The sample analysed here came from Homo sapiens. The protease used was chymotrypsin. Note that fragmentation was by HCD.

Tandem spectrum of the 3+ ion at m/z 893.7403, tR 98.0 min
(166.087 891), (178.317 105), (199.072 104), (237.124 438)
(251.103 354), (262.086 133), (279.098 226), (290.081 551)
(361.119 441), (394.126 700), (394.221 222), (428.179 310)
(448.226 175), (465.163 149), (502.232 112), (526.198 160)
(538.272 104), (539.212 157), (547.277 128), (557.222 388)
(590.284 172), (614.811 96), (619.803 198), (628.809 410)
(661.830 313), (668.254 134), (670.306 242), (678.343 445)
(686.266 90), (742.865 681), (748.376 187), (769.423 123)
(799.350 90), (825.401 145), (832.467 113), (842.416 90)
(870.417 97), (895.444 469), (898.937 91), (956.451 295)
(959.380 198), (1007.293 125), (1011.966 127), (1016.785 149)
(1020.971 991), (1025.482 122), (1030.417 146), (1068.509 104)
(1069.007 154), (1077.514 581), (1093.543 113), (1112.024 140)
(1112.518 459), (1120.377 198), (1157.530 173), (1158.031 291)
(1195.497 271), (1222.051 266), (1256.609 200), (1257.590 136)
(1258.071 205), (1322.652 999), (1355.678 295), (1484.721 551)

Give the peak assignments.
y1 +F (166.087) | y2 +A (237.124) | y4 +C[+57.0215]E (526.198) | y10 (1195.497) | b3 +KHQ (394.221) | b6 +PQE (748.376) | b7 +F (895.444) | b7²⁺ (448.226) | b9 +PT (1093.543) | b9²⁺ (547.277) | b10 +Y (1256.609) | b10²⁺ (628.809) | b11 +V (1355.678) | b11²⁺ (678.343) | b12 +E (1484.721) | b12²⁺ (742.865) | b15²⁺ +PTN (898.937) | b16²⁺ +D (956.451) | b17²⁺ +E (1020.971) | b18²⁺ +I (1077.514) | b19²⁺ +C[+57.0215] (1157.530) | b20²⁺ +E (1222.051) | b9-H2O²⁺ (538.272) | b10-H2O²⁺ (619.803) | b17-H2O²⁺ (1011.966) | b18-H2O²⁺ (1068.509) | b18-NH3²⁺ (1069.007) | C[+57.0215]E-CO internal (262.086) | C[+57.0215]E internal (290.081) | C[+57.0215]EA internal (361.119) | PTND internal (428.179) | PQEF internal (502.232) | PTNDE internal (557.222) | PTYVE internal (590.284) | PTNDEI internal (670.306) | b19²⁺ iso1 (1158.031)

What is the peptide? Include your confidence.
KHQPQEFPTYVEPTNDEIC[+57.0215]EAF
Probability correct: 99%
Close rivals: none
Likely co-fragmented peptide: DYDAPLSEAGDLTEKY [z=2] - b2 (279.098) | b3 (394.126) | b4 (465.163) | y7 (825.401) | y9 (1025.482) | y10 (1112.518) | y12 (1322.652)